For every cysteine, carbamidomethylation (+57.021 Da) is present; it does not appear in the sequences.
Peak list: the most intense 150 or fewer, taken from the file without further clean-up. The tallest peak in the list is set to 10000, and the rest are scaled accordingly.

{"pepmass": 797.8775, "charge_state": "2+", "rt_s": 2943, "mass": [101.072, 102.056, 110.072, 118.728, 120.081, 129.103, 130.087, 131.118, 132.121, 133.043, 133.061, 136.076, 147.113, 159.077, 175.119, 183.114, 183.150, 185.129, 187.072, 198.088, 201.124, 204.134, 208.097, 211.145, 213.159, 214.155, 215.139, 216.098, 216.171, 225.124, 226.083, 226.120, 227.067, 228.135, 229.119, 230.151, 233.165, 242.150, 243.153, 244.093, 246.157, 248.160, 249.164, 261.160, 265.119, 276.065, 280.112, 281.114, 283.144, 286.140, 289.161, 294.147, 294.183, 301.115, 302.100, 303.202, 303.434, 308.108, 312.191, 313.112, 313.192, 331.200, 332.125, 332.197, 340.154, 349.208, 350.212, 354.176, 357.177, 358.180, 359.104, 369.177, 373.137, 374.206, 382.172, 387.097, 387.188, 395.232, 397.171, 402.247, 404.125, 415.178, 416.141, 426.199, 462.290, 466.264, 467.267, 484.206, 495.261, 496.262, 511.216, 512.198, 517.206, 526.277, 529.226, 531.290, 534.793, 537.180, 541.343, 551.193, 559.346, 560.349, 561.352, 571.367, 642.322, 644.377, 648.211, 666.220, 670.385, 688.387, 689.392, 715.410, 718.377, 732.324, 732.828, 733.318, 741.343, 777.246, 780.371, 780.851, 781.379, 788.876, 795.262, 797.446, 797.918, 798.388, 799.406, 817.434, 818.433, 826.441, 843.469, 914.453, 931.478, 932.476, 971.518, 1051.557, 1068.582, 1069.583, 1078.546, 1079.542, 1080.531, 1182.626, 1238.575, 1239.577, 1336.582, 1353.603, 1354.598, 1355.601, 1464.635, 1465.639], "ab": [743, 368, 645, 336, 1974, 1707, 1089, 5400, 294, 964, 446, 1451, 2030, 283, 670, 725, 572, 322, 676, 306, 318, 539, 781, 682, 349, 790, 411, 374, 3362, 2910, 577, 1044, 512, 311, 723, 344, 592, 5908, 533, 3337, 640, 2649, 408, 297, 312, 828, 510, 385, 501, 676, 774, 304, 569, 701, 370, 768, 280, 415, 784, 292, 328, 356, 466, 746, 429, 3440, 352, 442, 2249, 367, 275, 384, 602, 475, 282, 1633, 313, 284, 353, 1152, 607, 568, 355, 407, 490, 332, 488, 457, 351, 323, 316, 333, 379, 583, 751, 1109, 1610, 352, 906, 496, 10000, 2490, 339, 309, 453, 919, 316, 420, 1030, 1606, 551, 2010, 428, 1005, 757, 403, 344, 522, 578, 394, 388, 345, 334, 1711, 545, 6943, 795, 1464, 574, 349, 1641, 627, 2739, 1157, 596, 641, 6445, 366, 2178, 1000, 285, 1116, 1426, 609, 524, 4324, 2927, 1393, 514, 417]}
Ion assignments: 147.11 (y1); 248.16 (y2); 349.21 (y3); 462.29 (y4); 559.35 (y5); 688.39 (y6); 817.43 (y7); 931.48 (y8); 1078.55 (y9); 1238.58 (y10); 1353.60 (y11); 242.15 (b2); 357.18 (b3); 517.21 (b4); 129.10 (y1-H2O); 130.09 (y1-NH3); 230.15 (y2-H2O); 331.20 (y3-H2O); 670.39 (y6-H2O); 914.45 (y8-NH3); 1336.58 (y11-NH3); 1464.64 (y12-NH3); 732.32 (y12-H2O++); 225.12 (b2-NH3); 340.15 (b3-NH3); 214.16 (a2); 788.88 (p-H2O++); 183.15 (PL-CO internal); 211.15 (PL internal); 215.14 (LT internal); 216.10 (QD-CO internal); 244.09 (QD internal); 276.07 (DC internal); 280.11 (CF-CO internal); 294.18 (PLT-H2O internal); 308.11 (CF internal); 312.19 (PLT internal); 373.14 (NEE internal); 404.13 (QDC internal); 537.18 (DCFN internal); 551.19 (QDCF internal); 101.07 (immonium Q); 102.06 (immonium E); 120.08 (immonium F); 133.04 (immonium C(cam)); 243.15 (b2 M+1); 249.16 (y2 M+1); 313.19 (PLT internal M+1); 350.21 (y3 M+1); 358.18 (b3 M+1); 560.35 (y5 M+1); 561.35 (y5 M+2); 689.39 (y6 M+1); 732.83 (y12-H2O++ M+1); 818.43 (y7 M+1); 932.48 (y8 M+1); 1079.54 (y9 M+1); 1239.58 (y10 M+1); 1354.60 (y11 M+1); 1355.60 (y11 M+2); 1465.64 (y12-NH3 M+1)
Proposed sequence: IQDCFNEEPLTTK, probability 99%
Modified residues: only the fixed ones
Chemical formula: C68H107N17O25S
Calculated mass: 1593.7345 Da
Precursor mass error: +3.7 ppm
Intensity explained: 53%
Backbone bonds with an ion: 11 of 12
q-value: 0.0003
Neutral mass: 1593.740 Da

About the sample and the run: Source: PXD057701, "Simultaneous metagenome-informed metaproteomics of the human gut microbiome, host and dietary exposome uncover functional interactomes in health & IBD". Organisms in this study: Homo sapiens and Mus musculus. Proteolysis: trypsin. The technique used to fragment the peptides was HCD.